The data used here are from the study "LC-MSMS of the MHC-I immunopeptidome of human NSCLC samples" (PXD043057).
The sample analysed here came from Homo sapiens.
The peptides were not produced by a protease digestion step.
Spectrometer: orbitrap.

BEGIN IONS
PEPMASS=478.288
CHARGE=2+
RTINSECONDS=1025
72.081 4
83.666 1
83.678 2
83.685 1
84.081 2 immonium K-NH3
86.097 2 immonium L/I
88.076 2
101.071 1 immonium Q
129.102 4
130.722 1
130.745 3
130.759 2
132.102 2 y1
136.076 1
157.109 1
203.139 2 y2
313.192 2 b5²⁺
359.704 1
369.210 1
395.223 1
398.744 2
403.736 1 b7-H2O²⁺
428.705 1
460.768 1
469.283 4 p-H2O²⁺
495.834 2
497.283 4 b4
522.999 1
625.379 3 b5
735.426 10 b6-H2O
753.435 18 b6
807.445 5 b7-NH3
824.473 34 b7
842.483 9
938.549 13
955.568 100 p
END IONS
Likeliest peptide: RPKDKQAL
Confidence: 0.98
PTMs: none; Monoisotopic mass: 954.5611 Da; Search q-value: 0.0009; Stretches of unproven order: R1-D4